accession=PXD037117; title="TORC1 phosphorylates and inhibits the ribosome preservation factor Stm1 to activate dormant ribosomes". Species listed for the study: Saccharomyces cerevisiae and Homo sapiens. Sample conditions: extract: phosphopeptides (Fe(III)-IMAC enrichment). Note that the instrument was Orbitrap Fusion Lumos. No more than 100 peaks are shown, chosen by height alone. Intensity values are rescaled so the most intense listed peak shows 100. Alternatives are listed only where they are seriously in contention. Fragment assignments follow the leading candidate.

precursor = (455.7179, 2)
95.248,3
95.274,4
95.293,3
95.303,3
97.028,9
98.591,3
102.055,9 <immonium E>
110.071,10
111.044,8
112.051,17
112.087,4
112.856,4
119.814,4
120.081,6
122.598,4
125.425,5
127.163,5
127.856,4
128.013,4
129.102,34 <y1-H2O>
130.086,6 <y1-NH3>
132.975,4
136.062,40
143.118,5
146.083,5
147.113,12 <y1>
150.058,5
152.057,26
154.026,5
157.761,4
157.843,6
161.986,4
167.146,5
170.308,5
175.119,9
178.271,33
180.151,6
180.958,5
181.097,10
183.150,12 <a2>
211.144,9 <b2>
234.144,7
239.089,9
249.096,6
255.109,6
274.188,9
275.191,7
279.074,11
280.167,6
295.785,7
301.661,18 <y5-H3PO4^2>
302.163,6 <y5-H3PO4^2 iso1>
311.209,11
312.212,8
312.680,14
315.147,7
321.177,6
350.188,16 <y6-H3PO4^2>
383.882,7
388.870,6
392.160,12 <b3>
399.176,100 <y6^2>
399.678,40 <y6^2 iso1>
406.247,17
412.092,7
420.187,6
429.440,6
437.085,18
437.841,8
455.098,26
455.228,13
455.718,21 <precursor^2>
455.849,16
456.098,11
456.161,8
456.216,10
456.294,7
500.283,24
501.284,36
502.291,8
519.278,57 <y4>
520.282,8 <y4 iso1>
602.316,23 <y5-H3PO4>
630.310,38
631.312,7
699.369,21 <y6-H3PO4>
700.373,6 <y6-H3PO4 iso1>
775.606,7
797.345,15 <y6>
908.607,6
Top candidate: IPT(+79.97)EDKK (98%)
Mods: phosphorylation on T3
Calculated mass: 909.4209 Da
Intensity explained: 39%
Bond coverage: 4 of 6
Order taken from the database: E4-K6